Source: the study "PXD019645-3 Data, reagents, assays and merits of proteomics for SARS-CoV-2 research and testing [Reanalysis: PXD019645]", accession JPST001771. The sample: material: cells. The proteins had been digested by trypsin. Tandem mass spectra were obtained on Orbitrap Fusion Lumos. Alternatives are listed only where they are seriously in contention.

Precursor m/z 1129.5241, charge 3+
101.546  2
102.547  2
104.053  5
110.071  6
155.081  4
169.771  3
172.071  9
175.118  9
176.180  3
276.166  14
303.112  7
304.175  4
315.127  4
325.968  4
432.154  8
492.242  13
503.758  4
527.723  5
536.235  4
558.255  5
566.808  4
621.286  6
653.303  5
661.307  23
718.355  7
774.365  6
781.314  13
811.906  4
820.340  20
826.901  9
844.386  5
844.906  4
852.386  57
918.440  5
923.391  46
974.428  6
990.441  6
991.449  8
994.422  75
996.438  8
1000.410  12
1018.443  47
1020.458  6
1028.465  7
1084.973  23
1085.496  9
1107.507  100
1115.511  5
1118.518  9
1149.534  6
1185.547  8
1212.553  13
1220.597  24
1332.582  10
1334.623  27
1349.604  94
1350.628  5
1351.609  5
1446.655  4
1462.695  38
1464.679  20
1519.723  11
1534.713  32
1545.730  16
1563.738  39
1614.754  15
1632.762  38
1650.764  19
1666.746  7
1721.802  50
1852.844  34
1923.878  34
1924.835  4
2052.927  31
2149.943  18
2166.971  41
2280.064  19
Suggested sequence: NGMEMTRPTPPHLTSAMAENILAAAC[Carbamidomethyl]ESETR
Conf.: confident, 99%
Explained intensity: 74%
Observed mass: 3385.550 Da
Explained peaks:
m/z 104.053: immonium M
m/z 110.071: immonium H
m/z 172.071: b2
m/z 175.118: y1
m/z 276.166: y2
m/z 303.112: b3
m/z 315.127: AEN internal
m/z 432.154: b4
m/z 492.242: y4
m/z 558.255: b10 2+
m/z 621.286: y5
m/z 781.314: y6
m/z 820.340: b7
m/z 923.391: y8
m/z 994.422: y9
m/z 1018.443: b9
m/z 1107.507: y10
m/z 1115.511: b10
m/z 1212.553: b11
m/z 1220.597: y11
m/z 1332.582: b12-NH3
m/z 1334.623: y12
m/z 1349.604: b12
m/z 1446.655: y13-NH3
m/z 1462.695: b13
m/z 1534.713: y14
m/z 1545.730: b14-H2O
m/z 1563.738: b14
m/z 1632.762: b15-H2O
m/z 1650.764: b15
m/z 1721.802: b16
m/z 1852.844: b17
m/z 1923.878: b18
m/z 2052.927: b19
m/z 2149.943: b20-NH3
m/z 2166.971: b20
m/z 2280.064: b21